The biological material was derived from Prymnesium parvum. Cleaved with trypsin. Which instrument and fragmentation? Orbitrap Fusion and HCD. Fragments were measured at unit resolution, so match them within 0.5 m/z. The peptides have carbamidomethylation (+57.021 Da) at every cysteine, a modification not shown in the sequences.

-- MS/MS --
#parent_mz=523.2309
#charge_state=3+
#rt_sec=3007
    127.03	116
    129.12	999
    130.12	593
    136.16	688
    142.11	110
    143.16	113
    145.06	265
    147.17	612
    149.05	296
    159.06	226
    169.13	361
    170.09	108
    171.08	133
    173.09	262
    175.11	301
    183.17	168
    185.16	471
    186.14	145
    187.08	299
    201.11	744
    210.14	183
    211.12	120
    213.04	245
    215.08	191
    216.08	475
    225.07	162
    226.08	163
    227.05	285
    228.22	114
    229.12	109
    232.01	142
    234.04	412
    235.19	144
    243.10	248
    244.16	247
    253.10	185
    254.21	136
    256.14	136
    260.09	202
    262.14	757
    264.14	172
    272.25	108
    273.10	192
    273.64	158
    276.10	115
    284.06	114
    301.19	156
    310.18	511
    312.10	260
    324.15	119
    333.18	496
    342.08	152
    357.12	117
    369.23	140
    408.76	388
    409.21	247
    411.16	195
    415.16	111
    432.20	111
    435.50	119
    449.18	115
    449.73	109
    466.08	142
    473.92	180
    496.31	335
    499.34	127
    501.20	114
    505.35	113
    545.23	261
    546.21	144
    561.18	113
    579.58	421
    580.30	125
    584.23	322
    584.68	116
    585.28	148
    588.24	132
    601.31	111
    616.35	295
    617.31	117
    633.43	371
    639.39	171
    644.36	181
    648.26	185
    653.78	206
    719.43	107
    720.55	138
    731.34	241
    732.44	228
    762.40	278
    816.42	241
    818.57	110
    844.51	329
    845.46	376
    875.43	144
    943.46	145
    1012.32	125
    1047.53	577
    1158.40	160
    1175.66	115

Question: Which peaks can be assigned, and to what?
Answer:
y_1 +K: 147.17
y_2 +Y: 310.18
y_3 +V: 409.21
y_4 +S: 496.31
y_5 +H: 633.43
y_6 +E: 762.40
y_7 +I: 875.43
y_9 +GD: 1047.53
y_10 +Q: 1175.66
y_10 2+: 588.24
y_11 2+ +M: 653.78
b_2 +TC: 262.14
b_10 2+: 580.30
y_1-H2O: 129.12
y_5-NH3: 616.35
b_5-NH3: 561.18
a_2: 234.04
immonium Y: 136.16
y_5-NH3 iso1: 617.31

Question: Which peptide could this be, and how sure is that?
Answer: TCMQGDIEHSVYK (prob. 99%)

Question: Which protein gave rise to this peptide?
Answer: Mitochondrial carrier protein (AB1Y20_022212, A0AB34JGF3), residues 203 to 215.

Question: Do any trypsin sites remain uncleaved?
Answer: Missed cleavages: none.